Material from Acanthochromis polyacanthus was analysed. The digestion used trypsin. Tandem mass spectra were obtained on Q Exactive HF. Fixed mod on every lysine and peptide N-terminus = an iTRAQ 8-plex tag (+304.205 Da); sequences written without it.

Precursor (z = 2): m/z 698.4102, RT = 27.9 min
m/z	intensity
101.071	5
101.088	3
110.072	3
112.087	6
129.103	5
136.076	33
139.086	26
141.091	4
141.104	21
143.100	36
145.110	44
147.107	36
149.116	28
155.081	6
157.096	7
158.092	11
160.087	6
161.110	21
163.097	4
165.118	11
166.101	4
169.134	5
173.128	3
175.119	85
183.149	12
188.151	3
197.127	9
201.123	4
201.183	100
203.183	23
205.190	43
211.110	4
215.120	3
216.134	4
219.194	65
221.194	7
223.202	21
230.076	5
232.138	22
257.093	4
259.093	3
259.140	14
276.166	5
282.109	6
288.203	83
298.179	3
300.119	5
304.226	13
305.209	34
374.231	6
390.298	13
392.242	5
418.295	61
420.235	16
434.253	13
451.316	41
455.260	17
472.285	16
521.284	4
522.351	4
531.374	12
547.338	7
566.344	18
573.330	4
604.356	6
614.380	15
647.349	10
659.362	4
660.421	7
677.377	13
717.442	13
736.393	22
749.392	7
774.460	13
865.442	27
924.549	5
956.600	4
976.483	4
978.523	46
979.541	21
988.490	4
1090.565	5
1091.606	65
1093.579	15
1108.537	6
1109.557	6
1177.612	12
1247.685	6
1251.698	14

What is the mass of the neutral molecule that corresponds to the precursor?
It is 1394.806 Da, since (m/z − 1.00728) × 2 gives that value.

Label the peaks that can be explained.
imm. R-NH3 112.087 | imm. Y 136.076 | y1-NH3 158.092 | y1 175.119 | y2-NH3 259.140 | y2 276.166 | intact tag 305.209 | a1 390.298 | b1 418.295 | y4-NH3 455.260 | y4 472.285 | b2 531.374 | y5 573.330 | b3 660.421 | y6 736.393 | y7 865.442 | b5 924.549 | y8 978.523

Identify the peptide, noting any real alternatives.
LLEYTPVTR
Probability: 0.99

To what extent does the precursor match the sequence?
The mass error is -1.3 ppm, as the calculated m/z is 698.4111.

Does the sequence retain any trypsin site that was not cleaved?
The peptide contains none.

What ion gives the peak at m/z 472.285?
m/z 472.285 = y4; the last 4 residues (PVTR), charge 1+.

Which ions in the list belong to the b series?
b1, b2, b3 and b5.